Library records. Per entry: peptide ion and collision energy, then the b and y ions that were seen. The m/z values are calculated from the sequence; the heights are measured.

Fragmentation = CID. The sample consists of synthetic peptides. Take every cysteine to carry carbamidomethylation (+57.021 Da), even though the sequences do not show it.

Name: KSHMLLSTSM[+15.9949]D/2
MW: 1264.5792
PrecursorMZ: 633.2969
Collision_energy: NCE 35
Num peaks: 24
216.1343 2 b2
281.0802 18 y2
299.1625 1 b5²⁺
353.1932 5 b3
368.1122 14 y3
399.2206 1 b7²⁺
469.1599 16 y4
484.2337 19 b4
493.2604 6 b9²⁺
525.7333 10 y9²⁺
556.1919 53 y5
566.7781 55 b10²⁺
569.2494 4 y10²⁺
597.3177 43 b5
669.2760 34 y6
710.4018 100 b6
782.3600 18 y7
797.4338 24 b7
898.4815 19 b8
913.4005 9 y8
985.5135 17 b9
1050.4595 7 y9
1132.5490 1 b10
1137.4915 4 y10

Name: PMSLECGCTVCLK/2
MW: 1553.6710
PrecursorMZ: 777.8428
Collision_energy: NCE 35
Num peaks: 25
229.1005 5 b2
260.1969 6 y2
316.1326 13 b3
420.2275 40 y3
429.2166 10 b4
499.2168 2 y8²⁺
519.2960 13 y4
558.2592 21 b5
620.2802 26 y10²⁺
620.3436 26 y5
663.7961 12 y11²⁺
718.2899 32 b6
729.3164 12 y12²⁺
780.3743 1 y6
837.3958 50 y7
935.3420 6 b8
997.4264 100 y8
1036.3896 6 b9
1126.4690 69 y9
1135.4580 16 b10
1239.5530 21 y10
1295.4888 8 b11
1326.5851 74 y11
1408.5728 12 b12
1457.6255 5 y12

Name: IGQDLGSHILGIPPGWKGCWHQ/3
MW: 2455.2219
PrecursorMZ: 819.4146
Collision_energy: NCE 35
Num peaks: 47
284.1353 1 y2
299.1714 1 b3
344.1370 1 y5²⁺
408.1845 1 y6²⁺
414.1983 2 b4
461.2431 1 b9²⁺
470.2146 2 y3
501.2242 2 y7²⁺
517.7851 1 b10²⁺
527.2824 2 b5
546.2958 2 b11²⁺
578.2613 5 y9²⁺
602.8379 3 b12²⁺
626.7877 100 y10²⁺
630.2453 2 y4
651.3643 3 b13²⁺
671.3359 2 b7
683.3297 3 y11²⁺
687.2668 7 y5
711.8404 5 y12²⁺
728.4014 2 b15²⁺
768.3824 5 y13²⁺
808.3948 6 b8
821.4410 1 b16²⁺
885.4885 2 b17²⁺
893.4539 6 y15²⁺
921.4789 6 b9
936.9700 2 y16²⁺
1001.4410 2 y7
1022.0227 7 y18²⁺
1034.5629 6 b10
1058.4625 4 y8
1079.5361 7 y19²⁺
1087.0542 2 b20²⁺
1091.5844 10 b11
1143.5654 2 y20²⁺
1155.5153 15 y9
1155.5836 15 b21²⁺
1204.6685 45 b12
1252.5680 19 y10
1301.7212 1 b13
1365.6521 1 y11
1398.7739 1 b14
1422.6736 1 y12
1455.7954 1 b15
1535.7576 1 y13
1641.8748 1 b16